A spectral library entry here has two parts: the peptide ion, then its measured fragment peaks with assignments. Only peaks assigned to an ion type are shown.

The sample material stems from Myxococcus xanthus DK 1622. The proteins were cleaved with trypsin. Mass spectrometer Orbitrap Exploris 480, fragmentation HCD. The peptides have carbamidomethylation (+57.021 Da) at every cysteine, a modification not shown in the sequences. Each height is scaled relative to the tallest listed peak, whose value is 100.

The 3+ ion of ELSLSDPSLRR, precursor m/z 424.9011
#1 305.692	3 y5-H2O^2
#2 306.186	6 y5-NH3^2
#3 312.155	4 b3-H2O
#4 314.698	100 y5^2
#5 372.212	4 y6^2
#6 415.728	39 y7^2
#7 454.278	2 int. PSLR
#8 472.271	15 y8^2
#9 506.781	3 y9-H2O^2
#10 514.310	1 y4-NH3
#11 515.786	42 y9^2
#12 572.332	2 y10^2
#13 611.361	4 y5-NH3
#14 628.389	3 y5
#15 813.425	2 y7-NH3
Posterior probability: 99%